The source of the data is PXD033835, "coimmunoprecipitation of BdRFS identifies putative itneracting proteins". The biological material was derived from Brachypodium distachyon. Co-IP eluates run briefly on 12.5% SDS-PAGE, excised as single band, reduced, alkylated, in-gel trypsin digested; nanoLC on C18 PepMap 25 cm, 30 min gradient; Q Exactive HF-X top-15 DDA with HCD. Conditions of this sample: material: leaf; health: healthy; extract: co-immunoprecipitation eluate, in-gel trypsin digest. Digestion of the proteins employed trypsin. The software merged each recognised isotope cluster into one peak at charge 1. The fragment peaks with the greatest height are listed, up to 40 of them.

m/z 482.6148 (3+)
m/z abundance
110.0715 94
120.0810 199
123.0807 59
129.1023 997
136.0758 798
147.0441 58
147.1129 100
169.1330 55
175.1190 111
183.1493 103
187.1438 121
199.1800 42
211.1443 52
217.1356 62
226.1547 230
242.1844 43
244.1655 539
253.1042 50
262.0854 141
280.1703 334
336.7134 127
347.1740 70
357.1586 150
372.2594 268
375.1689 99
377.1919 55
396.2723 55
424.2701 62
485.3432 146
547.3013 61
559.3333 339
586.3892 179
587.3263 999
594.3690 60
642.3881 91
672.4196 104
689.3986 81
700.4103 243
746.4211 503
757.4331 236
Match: YGRPLLGCTIKPK
Confidence: 0.99
PTMs: none
Chemical formula: C66H112N18O16S
Theoretical neutral mass: 1444.8224 Da
Bonds covered: 9 of 12
Measured neutral mass: 1444.823 Da
Order not shown by the fragments: Y1-R3, P4-L5
Peak annotations:
ion	m/z
y1-H2O	129.1023
imm(Y)	136.0758
y1	147.1129
int. PL-CO	183.1493
int. PL	211.1443
y2-H2O	226.1547
int. IK	242.1844
y2	244.1655
int. GCT	262.0854
y3	372.2594
int. LGCT	375.1689
b3	377.1919
y4	485.3432
a5	559.3333
y5	586.3892
b5	587.3263
a6	672.4196
y6	689.3986
b6	700.4103
y7	746.4211
b7	757.4331